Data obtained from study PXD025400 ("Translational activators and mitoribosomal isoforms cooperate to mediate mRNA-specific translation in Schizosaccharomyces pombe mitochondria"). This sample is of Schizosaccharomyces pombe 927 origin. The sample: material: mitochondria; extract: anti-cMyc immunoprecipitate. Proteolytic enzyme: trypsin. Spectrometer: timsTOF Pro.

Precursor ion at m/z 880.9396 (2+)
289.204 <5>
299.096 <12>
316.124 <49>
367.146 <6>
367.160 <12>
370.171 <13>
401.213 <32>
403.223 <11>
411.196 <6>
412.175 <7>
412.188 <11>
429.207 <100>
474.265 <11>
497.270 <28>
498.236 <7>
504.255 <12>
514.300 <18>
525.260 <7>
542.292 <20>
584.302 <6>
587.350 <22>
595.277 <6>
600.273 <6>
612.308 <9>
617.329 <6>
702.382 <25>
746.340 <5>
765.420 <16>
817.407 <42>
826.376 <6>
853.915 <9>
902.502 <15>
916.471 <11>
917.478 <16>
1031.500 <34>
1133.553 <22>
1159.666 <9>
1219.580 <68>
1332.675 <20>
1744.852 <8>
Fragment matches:
y(4)+ 474.265
y(5)+ 587.350
y(6)+ 702.382
y(7)+ 817.407
y(8)+ 916.471
y(9)+ 1031.500
y(11)+ 1219.580
y(12)+ 1332.675
b(3)+ 316.124
b(4)+ 429.207
b(5)+ 542.292
b(3)-NH3+ 299.096
b(4)-H2O+ 411.196
b(4)-NH3+ 412.188
b(5)-NH3+ 525.260
a(4)+ 401.213
a(5)+ 514.300
Likeliest peptide: SNNLISTDVDDIGEIR
Probability: 0.99
Also possible: n/a
Elemental formula: C72H121N21O30
Calculated mass: 1759.8588 Da
Intensity explained: 67%
Cleavages seen: 9 of 15
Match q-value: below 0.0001
Observed mass: 1759.865 Da
Residues whose order the peaks leave open: S1-N3, S6-T7, G13-R16